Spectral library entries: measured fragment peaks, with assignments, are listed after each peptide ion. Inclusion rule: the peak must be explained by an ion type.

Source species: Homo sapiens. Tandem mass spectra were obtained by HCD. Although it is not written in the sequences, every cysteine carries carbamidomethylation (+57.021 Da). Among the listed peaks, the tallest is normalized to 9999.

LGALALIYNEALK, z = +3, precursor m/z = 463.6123
129.102	1120 <y1-H2O+>
136.076	9999 <imm Y>
147.113	1551 <y1+>
157.134	1041 <internal AL-CO>
185.128	1572 <internal AL>
242.150	3276 <b3+>
244.093	1211 <internal NE>
260.197	1332 <y2+>
278.114	1382 <internal YN>
313.187	5356 <internal GALA>
315.130	2084 <internal NEA>
331.234	1583 <y3+>
355.234	1326 <b4+>
398.276	2912 <a5+>
407.155	1241 <internal YNE>
426.271	6010 <b5+>
460.278	1131 <y4+>
478.193	1528 <internal YNEA>
511.362	1583 <a6+>
539.355	1919 <b6+>
574.322	2873 <y5+>
737.383	7480 <y6+>
850.469	1546 <y7+>
Confidence: 0.98

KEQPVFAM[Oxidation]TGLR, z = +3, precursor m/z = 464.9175
120.082	9999 <imm F>
175.120	3301 <y1+>
291.670	1361 <b5++>
345.227	4444 <y3+>
368.195	1891 <b3-H2O+>
386.205	5823 <b3+>
446.275	8456 <y4+>
483.257	3483 <b4+>
529.312	4844 <y5-CH4SO+>
565.302	1756 <b5-NH3+>
575.302	1488 <y5-H2O+>
582.329	8228 <b5+>
593.311	5051 <y5+>
600.350	4787 <y6-CH4SO+>
646.335	1495 <y6-H2O+>
664.347	4327 <y6+>
729.397	6514 <b6+>
747.418	5464 <y7-CH4SO+>
800.431	2789 <b7+>
811.416	4353 <y7+>
Confidence: 0.99